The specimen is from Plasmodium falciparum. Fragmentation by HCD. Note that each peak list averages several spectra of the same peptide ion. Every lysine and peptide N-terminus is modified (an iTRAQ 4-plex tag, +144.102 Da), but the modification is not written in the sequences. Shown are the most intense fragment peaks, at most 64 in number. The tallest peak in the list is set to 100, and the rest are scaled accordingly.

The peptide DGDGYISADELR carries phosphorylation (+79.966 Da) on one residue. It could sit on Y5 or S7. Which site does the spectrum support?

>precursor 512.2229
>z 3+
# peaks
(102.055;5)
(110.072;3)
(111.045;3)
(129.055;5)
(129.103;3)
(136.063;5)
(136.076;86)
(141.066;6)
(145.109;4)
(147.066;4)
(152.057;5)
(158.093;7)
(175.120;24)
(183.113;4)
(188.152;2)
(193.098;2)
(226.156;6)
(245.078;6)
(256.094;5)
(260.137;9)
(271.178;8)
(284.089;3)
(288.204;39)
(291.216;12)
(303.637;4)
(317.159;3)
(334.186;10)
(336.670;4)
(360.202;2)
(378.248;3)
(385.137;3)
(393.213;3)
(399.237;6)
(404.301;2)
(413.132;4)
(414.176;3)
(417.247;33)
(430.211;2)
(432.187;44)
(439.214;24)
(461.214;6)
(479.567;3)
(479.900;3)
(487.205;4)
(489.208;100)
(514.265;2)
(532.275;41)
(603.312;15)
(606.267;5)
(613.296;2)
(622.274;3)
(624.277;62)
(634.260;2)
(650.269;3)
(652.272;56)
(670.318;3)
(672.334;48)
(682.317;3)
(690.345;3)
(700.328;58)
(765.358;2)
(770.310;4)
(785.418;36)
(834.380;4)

Ion(s) b5 at 652.272, b6 at 765.358 and y6 at 770.310: match for S7, no match for Y5. With the modification at S7, the peptide reads DGDGYIS[Phospho]ADELR.

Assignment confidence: 99%
Fragment ions:
175.120 → y1
288.204 → y2
417.247 → y3
532.275 → y4
603.312 → y5
770.310 → y6
260.137 → b1
317.159 → b2
432.187 → b3
489.208 → b4
652.272 → b5
765.358 → b6
158.093 → y1-NH3
271.178 → y2-NH3
399.237 → y3-H2O
514.265 → y4-H2O
672.334 → y6-H3PO4
336.670 → y6-H3PO4++
785.418 → y7-H3PO4
393.213 → y7-H3PO4++
414.176 → b3-H2O
634.260 → b5-H2O
834.380 → b7-H3PO4
461.214 → a4
624.277 → a5
479.567 → precursor-H3PO4+++
245.078 → int(DE)
102.055 → imm. E
136.076 → imm. Y
145.109 → tag ion
479.900 → precursor-H3PO4+++ isotope